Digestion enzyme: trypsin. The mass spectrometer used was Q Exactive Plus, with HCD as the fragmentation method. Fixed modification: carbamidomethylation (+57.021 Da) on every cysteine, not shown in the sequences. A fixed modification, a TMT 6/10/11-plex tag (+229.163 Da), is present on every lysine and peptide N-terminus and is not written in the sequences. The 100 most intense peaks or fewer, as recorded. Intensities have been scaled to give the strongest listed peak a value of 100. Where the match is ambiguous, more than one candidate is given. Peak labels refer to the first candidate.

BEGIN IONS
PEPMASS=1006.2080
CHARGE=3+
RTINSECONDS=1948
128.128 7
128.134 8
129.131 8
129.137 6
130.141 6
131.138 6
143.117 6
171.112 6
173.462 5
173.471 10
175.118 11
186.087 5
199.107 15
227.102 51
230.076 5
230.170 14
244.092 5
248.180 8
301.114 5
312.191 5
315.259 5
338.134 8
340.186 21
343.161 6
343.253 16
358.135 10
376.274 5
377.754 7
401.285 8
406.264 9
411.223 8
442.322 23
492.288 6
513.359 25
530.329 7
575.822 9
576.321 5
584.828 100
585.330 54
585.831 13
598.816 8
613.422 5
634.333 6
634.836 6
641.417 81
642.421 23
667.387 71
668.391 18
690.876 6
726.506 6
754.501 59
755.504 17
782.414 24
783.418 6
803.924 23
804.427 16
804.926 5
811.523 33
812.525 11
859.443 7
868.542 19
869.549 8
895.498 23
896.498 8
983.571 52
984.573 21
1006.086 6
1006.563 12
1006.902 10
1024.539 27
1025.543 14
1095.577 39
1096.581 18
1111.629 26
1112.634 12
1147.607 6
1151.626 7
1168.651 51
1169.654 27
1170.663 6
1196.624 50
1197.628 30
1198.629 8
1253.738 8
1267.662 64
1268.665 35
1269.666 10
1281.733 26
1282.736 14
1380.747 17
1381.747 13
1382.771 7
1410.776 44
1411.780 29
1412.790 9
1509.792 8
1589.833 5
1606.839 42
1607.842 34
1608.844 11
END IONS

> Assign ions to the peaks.
y1	175.118
y3	401.285
y4	530.329
y5	667.387
y6	782.414
y7	895.498
y8	1024.539
y9	1095.577
y10	1196.624
y10^2	598.816
y11	1267.662
y11^2	634.333
y12	1380.747
y12^2	690.876
y13	1509.792
y14	1606.839
y14^2	803.924
b1	343.253
b2	442.322
b3	513.359
b4	641.417
b5	754.501
b6	811.523
b7	868.542
b8	983.571
b9	1111.629
b10	1168.651
b11	1281.733
b12	1410.776
y15-18^2	859.443
b10-17	1151.626
a1	315.259
a4	613.422
a5	726.506
a11	1253.738
internal-VA-28	143.117
internal-VA	171.112
internal-QG	186.087
internal-EP-28	199.107
internal-EP	227.102
internal-GGD	230.076
internal-DQ	244.092
internal-GDQ	301.114
internal-LEP	340.186
internal-LGGD	343.161
internal-GGDQ	358.135
internal-PEIA	411.223
cleaved tag	230.170
tag reporter	128.128
tag reporter	128.134
tag reporter	129.131
tag reporter	129.137
tag reporter	130.141
tag reporter	131.138
y11^2 iso1	634.836
b4 iso1	642.421
y5 iso1	668.391
b5 iso1	755.504
y6 iso1	783.418
y14^2 iso1	804.427
y14^2 iso2	804.926
b6 iso1	812.525
b7 iso1	869.549
y7 iso1	896.498
b8 iso1	984.573
y8 iso1	1025.543
y9 iso1	1096.581
b9 iso1	1112.634
b10 iso1	1169.654
b10 iso2	1170.663
y10 iso1	1197.628
y10 iso2	1198.629
y11 iso1	1268.665
y11 iso2	1269.666
b11 iso1	1282.736
y12 iso1	1381.747
b12 iso1	1411.780
b12 iso2	1412.790
y14 iso1	1607.842
y14 iso2	1608.844

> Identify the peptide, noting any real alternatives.
1) IVAQLGGDQGLEPEIATAEIDHELLR, 0.99

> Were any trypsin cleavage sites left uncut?
The peptide contains none.

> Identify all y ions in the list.
y1, y3, y4, y5, y6, y7, y8, y9, y10, y11, y12, y13 and y14.

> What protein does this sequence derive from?
Nitrilase-like protein (CTHT_0045700, G0S9F5, Chaetomium thermophilum), residues 202 to 227.